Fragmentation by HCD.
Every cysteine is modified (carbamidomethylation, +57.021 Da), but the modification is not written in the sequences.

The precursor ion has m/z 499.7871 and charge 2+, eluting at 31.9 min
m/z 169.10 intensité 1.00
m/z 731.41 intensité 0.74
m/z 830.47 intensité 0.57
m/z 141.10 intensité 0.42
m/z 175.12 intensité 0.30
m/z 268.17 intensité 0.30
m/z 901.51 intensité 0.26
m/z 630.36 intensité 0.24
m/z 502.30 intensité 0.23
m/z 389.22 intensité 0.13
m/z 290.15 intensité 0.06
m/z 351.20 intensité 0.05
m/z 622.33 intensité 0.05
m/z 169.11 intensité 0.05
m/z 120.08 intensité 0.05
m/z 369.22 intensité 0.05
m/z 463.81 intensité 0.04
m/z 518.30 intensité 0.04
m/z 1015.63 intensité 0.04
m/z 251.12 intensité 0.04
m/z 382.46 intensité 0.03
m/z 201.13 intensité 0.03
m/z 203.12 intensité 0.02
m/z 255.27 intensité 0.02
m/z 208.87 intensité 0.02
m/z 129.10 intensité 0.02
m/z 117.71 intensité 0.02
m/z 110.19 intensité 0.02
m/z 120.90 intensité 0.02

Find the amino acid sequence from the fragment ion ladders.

The uncharged mass of the precursor at m/z 499.7871 (2+) is 997.560 Da.

y ions in order from the C-terminus, measured from water plus a proton (19.018):
y1 175.12: +156.10 = R
y2 290.15: +115.03 = D
y3 389.22: +99.07 = V
y4 502.30: +113.08 = L/I
y5 630.36: +128.06 = Q
y6 731.41: +101.05 = T
y7 830.47: +99.06 = V
y8 901.51: +71.04 = A
Remainder from the last y ion to MH+: 97.06 = P

Series: b; read from: N-terminus; start: a proton (1.007):
b2 169.10: +168.09 = possibly A + P (order not shown)
b3 268.17: +99.07 = V
b4 369.22: +101.05 = T

The assignment is PAVTQLVDR, and calculation gives its mass as 997.556 Da. Caveat: nothing in these steps tells L from I.

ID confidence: 0.99
Labelled peaks: a2 = 141.10 | b2 = 169.10 | y1 = 175.12 | internal VT = 201.13 | b3 = 268.17 | y2 = 290.15 | b4-H2O = 351.20 | b4 = 369.22 | y3 = 389.22 | y4 = 502.30 | y5 = 630.36 | y6 = 731.41 | y7 = 830.47 | y8 = 901.51